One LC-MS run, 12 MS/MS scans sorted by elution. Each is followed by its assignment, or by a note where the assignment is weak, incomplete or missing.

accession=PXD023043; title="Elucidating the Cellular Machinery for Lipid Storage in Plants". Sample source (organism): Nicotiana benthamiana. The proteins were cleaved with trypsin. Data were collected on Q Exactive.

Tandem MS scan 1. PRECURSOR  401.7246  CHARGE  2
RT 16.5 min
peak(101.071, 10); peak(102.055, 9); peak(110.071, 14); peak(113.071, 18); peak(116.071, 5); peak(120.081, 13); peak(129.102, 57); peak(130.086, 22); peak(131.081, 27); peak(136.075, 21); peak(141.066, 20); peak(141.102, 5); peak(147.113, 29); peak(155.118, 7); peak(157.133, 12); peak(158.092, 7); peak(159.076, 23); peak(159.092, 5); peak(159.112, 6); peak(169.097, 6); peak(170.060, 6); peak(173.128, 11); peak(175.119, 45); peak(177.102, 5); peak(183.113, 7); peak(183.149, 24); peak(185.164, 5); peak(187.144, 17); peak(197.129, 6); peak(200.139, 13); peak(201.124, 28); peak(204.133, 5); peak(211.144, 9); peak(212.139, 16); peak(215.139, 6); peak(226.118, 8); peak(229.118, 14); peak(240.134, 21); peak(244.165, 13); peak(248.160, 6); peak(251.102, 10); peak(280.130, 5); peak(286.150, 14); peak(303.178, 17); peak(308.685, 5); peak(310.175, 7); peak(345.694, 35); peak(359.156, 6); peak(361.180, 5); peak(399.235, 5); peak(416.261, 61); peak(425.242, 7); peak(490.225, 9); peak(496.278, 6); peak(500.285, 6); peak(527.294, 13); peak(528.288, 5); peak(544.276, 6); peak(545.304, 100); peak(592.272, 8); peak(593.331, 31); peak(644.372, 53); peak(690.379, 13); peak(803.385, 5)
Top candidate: GTVELQR, good, 90%
Elemental formula: C33H59N11O12
Explained peaks:
- 175.119: y1
- 303.178: y2
- 416.261: y3
- 545.304: y4
- 644.372: y5
- 159.076: b2
- 158.092: y1-NH3
- 286.150: y2-NH3
- 399.235: y3-NH3
- 527.294: y4-H2O
- 141.066: b2-H2O
- 240.134: b3-H2O
- 131.081: a2
- 173.128: int(TV-CO)
- 183.113: int(TV-H2O)
- 201.124: int(TV)
- 229.118: int(VE)
- 101.071: imm(Q)
- 102.055: imm(E)

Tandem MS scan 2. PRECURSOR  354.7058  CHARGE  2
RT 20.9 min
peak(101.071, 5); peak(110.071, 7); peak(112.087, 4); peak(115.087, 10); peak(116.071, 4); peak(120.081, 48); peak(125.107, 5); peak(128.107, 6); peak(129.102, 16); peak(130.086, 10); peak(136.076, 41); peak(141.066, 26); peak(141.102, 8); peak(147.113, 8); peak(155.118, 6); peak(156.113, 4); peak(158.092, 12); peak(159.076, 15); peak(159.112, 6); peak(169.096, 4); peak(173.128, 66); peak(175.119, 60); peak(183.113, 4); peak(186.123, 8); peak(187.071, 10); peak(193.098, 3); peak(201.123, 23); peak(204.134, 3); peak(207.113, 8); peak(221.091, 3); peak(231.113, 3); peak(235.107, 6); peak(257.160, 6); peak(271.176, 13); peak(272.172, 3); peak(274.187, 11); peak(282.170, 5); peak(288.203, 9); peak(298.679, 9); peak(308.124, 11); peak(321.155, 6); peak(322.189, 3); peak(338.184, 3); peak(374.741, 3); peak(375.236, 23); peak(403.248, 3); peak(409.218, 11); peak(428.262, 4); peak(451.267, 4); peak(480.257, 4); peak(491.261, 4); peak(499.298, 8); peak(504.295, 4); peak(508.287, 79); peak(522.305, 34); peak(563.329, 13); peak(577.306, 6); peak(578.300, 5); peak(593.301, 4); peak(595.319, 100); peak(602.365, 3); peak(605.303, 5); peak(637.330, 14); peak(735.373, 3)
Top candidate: no reliable match

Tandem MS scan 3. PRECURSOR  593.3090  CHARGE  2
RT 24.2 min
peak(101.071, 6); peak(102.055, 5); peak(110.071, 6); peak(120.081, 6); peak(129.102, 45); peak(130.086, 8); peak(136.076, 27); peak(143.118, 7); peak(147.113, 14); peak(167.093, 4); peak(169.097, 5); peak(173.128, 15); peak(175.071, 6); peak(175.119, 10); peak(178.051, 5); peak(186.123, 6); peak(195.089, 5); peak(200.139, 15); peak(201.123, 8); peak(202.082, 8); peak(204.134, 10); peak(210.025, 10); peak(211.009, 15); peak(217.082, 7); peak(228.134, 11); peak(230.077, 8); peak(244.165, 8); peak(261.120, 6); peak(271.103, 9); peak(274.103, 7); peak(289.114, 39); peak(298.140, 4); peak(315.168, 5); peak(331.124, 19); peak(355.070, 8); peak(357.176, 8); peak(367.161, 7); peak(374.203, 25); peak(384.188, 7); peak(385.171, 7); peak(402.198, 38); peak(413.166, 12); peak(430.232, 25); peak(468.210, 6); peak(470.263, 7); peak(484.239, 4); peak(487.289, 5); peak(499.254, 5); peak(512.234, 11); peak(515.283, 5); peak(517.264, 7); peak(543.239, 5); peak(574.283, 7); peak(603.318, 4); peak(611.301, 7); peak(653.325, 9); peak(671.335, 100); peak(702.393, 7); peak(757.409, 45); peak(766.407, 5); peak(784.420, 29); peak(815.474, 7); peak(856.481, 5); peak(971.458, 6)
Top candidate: none found

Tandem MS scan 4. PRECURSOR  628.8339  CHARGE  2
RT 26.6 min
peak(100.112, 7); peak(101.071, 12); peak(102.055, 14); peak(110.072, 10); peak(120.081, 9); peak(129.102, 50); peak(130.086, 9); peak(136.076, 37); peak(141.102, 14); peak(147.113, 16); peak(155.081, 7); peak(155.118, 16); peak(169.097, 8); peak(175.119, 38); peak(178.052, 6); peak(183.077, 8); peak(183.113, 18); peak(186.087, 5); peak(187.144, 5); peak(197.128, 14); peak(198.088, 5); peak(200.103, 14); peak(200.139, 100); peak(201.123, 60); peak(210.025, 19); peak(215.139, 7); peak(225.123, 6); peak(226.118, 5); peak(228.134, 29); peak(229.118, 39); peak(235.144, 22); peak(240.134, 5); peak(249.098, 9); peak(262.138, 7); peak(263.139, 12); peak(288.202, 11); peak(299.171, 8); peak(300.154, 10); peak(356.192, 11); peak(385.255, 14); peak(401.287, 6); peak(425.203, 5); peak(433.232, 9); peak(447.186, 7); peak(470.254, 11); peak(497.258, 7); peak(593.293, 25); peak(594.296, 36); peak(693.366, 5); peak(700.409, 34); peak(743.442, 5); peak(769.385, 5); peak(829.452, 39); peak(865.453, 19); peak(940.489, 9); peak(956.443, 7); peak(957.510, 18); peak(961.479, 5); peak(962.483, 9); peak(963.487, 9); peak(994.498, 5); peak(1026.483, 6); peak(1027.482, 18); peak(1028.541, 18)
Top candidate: not identified

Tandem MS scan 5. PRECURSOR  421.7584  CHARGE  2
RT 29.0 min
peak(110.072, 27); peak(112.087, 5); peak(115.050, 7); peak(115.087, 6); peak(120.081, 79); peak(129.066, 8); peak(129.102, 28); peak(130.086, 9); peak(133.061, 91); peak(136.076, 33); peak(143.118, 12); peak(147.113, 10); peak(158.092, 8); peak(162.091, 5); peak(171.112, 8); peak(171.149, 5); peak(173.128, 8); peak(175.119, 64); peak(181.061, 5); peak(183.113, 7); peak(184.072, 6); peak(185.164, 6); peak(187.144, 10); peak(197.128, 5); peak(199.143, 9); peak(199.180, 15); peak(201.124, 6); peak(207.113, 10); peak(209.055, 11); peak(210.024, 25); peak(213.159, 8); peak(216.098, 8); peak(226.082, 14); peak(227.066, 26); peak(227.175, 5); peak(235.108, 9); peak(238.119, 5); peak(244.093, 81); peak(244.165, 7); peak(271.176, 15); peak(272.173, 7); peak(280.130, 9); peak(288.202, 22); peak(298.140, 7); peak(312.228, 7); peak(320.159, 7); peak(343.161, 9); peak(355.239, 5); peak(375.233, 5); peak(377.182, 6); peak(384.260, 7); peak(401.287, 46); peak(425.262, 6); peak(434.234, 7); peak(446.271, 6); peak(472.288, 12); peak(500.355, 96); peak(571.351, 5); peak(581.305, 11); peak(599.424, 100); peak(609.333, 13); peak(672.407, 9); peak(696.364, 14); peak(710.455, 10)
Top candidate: DQVVLIR, fair, 80%
Explained peaks:
- 175.119: y1
- 288.202: y2
- 401.287: y3
- 500.355: y4
- 599.424: y5
- 244.093: b2
- 343.161: b3
- 158.092: y1-NH3
- 271.176: y2-NH3
- 384.260: y3-NH3
- 710.455: y6-NH3
- 226.082: b2-H2O
- 227.066: b2-NH3
- 216.098: a2
- 171.149: int(VV-CO)
- 185.164: int(VL-CO)
- 199.143: int(VV)
- 199.180: int(LI-CO)
- 213.159: int(VL)
- 227.175: int(LI)
- 312.228: int(VVL)
- 112.087: imm(R-NH3)

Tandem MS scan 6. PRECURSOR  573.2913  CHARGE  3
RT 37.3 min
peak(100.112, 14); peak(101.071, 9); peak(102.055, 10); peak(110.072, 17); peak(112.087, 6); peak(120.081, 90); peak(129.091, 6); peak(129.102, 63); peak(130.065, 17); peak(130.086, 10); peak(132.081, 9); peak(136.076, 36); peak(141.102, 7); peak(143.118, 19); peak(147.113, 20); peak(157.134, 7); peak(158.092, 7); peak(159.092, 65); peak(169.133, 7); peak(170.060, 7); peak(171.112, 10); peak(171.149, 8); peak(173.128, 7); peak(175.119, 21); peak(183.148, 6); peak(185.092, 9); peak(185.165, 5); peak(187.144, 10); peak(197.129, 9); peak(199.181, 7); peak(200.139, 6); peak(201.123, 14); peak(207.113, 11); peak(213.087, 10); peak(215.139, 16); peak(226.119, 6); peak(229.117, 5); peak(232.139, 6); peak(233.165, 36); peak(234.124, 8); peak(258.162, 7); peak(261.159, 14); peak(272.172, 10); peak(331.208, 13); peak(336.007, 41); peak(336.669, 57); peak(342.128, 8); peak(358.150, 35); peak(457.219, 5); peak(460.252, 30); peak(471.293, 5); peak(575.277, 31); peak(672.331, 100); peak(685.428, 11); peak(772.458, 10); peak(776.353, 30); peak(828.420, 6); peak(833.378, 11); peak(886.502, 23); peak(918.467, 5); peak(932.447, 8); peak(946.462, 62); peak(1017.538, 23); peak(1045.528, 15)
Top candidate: none found

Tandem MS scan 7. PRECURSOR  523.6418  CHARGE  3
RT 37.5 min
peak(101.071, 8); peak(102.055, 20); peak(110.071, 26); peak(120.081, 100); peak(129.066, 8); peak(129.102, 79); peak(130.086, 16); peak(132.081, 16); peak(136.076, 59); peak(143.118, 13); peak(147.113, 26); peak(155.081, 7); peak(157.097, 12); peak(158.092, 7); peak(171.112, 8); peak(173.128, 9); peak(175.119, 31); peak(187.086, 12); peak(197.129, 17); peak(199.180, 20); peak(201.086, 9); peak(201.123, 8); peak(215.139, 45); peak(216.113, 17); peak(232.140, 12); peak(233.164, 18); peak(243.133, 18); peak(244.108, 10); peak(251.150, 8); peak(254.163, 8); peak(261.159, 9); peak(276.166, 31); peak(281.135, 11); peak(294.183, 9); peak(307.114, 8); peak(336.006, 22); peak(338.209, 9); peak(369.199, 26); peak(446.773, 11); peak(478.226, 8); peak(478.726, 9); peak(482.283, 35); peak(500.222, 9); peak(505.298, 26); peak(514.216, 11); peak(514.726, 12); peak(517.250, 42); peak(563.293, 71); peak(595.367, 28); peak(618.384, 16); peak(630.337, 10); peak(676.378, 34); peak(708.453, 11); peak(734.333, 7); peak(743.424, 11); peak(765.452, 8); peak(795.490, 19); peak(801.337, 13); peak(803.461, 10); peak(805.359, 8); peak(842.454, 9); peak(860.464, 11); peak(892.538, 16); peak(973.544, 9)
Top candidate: unidentified
Seems to contain ions of: RPPPDLPSLLLHGR, 3+, precursor 523.31. Ions: y1 175.119, y2 232.140, b2 254.163, y3 369.199, y4 482.283, b5 563.293, y5 595.367, b6 676.378, y6 708.453, b8 860.464, y8 892.538, b9 973.544

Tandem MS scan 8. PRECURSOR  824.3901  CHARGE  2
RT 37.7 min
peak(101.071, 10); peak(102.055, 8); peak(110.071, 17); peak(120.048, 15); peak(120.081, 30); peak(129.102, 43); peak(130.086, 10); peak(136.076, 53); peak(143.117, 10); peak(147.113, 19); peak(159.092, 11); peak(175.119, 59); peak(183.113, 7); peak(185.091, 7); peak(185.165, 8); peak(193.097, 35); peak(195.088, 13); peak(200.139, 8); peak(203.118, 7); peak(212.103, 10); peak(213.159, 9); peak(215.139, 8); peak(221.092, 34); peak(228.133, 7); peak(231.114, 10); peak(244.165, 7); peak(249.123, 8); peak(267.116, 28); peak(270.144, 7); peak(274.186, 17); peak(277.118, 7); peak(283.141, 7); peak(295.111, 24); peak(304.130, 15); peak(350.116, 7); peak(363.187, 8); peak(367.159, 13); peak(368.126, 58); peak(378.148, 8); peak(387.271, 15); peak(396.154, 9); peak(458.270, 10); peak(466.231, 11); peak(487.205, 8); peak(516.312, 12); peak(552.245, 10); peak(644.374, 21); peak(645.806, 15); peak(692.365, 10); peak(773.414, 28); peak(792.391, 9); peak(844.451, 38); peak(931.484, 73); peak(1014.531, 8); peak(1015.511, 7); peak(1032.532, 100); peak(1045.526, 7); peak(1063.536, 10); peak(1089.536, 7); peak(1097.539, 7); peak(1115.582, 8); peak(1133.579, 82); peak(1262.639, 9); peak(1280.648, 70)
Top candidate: VEEEEEDKEEKVR, tentative, 50%
Explained peaks:
- 175.119: y1
- 274.186: y2
- 1032.532: y8
- 645.806: y10^2
- 487.205: b4
- 1014.531: y8-H2O
- 1015.511: y8-NH3
- 102.055: imm(E)

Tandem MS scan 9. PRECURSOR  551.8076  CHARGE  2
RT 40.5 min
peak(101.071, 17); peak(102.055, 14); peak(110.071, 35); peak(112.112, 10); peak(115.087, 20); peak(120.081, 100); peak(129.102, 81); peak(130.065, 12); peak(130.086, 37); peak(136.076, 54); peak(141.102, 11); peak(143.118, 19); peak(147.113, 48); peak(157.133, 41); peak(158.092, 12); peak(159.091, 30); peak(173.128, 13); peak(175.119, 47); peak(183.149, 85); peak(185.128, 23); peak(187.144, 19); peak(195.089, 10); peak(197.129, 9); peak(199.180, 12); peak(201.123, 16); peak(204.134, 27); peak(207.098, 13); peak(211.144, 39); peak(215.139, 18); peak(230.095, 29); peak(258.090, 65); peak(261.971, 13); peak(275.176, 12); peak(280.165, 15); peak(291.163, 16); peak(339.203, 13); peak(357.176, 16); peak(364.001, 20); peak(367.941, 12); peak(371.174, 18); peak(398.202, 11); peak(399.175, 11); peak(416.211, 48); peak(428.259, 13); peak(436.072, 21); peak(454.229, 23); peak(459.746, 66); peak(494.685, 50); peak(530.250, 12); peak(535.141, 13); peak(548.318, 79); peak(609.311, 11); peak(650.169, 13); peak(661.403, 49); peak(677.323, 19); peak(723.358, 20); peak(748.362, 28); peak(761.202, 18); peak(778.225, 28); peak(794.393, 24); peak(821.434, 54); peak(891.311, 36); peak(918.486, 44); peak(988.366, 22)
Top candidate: no peptide assigned
Seems to contain ions of: GHFGPINALAFNPDGK, 3+, precursor 552.28. Ions: y1 147.113, b2 195.089, y2 204.134, b4 399.175, y4 416.211, b6 609.311, y6 677.323, b7 723.358, y7 748.362, b8 794.393

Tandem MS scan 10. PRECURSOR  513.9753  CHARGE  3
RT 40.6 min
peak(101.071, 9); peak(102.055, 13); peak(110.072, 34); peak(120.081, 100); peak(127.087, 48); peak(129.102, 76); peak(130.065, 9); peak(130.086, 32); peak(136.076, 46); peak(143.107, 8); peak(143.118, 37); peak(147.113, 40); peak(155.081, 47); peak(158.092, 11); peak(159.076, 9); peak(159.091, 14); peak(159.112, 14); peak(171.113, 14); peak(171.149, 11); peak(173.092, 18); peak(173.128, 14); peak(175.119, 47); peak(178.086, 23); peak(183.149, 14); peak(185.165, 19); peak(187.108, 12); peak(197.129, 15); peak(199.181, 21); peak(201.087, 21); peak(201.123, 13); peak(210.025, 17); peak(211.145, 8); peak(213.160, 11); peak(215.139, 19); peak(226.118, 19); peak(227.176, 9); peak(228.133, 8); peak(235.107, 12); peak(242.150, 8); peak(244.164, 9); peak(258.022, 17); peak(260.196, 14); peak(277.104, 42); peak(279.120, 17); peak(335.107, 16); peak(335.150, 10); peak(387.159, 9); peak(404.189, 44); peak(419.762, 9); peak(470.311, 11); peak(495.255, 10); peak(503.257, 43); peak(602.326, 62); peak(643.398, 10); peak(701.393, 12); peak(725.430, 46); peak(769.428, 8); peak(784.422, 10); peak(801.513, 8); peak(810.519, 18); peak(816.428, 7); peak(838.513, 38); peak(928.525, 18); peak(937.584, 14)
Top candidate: none found

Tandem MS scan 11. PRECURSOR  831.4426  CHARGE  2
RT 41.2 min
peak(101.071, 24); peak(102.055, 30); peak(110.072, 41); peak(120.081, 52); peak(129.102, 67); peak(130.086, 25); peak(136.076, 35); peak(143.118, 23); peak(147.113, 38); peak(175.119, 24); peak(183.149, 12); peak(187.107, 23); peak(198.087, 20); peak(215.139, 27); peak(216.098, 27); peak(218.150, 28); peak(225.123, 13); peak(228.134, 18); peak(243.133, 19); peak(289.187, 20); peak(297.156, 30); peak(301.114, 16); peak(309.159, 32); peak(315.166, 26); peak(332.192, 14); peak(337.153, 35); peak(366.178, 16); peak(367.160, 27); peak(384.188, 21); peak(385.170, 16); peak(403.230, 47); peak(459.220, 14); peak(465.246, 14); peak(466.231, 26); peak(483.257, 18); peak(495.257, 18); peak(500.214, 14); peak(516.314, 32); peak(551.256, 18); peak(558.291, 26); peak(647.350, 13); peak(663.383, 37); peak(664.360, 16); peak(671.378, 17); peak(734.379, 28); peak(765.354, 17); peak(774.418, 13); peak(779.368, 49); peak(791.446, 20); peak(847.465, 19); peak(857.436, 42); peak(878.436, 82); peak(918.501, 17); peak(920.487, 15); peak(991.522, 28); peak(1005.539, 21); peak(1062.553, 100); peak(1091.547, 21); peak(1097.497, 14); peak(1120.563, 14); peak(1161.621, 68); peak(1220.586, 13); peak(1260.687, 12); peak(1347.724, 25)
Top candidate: unassigned

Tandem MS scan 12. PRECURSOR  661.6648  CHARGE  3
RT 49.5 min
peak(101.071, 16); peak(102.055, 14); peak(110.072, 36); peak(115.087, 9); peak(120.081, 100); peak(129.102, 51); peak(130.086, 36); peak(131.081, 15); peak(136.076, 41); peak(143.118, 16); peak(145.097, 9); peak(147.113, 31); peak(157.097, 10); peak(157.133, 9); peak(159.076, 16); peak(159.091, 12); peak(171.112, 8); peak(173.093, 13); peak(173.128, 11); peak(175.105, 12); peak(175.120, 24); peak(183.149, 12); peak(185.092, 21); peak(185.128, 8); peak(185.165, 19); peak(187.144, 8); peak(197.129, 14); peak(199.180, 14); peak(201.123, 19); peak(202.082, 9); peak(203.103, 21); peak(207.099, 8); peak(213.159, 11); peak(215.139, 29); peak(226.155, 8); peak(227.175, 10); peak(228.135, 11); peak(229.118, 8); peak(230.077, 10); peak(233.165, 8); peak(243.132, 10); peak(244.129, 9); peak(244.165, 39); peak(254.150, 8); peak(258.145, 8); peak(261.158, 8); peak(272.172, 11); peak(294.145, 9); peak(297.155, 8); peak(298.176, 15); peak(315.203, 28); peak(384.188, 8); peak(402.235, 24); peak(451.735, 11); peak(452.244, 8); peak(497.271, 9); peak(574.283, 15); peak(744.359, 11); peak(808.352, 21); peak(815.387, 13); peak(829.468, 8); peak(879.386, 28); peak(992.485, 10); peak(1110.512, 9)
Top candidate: no confident match